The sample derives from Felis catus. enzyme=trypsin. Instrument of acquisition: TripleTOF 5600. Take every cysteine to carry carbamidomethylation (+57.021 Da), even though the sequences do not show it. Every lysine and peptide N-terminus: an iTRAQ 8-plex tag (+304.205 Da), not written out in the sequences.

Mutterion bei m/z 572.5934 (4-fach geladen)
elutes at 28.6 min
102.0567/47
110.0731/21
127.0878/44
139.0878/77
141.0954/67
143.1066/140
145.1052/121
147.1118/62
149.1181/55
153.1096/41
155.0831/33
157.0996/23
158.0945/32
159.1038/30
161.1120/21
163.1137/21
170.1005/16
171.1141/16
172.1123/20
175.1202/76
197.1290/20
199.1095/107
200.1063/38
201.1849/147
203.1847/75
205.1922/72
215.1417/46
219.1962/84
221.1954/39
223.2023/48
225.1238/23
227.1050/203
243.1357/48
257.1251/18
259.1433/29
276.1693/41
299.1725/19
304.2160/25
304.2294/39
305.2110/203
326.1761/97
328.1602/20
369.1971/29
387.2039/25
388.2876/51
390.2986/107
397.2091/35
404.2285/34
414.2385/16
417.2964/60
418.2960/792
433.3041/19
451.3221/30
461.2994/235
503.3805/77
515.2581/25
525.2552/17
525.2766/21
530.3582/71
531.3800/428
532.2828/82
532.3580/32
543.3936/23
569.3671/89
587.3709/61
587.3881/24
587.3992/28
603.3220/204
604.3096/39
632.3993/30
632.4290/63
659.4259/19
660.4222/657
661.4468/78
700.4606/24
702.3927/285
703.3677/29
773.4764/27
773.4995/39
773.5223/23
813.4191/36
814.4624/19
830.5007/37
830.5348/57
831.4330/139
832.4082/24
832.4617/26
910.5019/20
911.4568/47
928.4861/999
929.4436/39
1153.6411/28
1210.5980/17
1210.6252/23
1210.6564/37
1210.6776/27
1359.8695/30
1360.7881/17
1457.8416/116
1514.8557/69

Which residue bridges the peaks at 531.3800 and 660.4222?
With a residue mass of 129.0426, glutamate (E) matches the gap of 129.0422.

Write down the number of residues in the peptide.
The peptide has 15 residues.

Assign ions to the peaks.
175.1202 y1 | 276.1693 y2 | 404.2285 y3 | 532.2828 y4 | 603.3220 y5 | 702.3927 y6 | 831.4330 y7 | 928.4861 y8 | 1360.7881 y9 | 1457.8416 y10 | 1514.8557 y11 | 814.4624 y12++ | 418.2960 b1 | 531.3800 b2 | 660.4222 b3 | 773.4995 b4 | 830.5348 b5 | 1359.8695 b7 | 158.0945 y1-NH3 | 259.1433 y2-NH3 | 387.2039 y3-NH3 | 515.2581 y4-NH3 | 813.4191 y7-H2O | 911.4568 y8-NH3 | 390.2986 a1 | 503.3805 a2 | 632.4290 a3 | 127.0878 internal GP-CO | 155.0831 internal GP | 171.1141 internal LG | 199.1095 internal PE-CO | 225.1238 internal LE-H2O | 227.1050 internal PE | 243.1357 internal LE | 257.1251 internal QQ | 299.1725 internal VAQ | 328.1602 internal AQQ | 397.2091 internal ELGP | 530.3582 internal PK | 102.0567 imm. E | 305.2110 tag ion

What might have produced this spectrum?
{"LLELGPKPEVAQQTR": "99%"}

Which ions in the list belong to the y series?
y1, y2, y3, y4, y5, y6, y7, y8, y9, y10, y11 and y12.

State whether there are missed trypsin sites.
None present.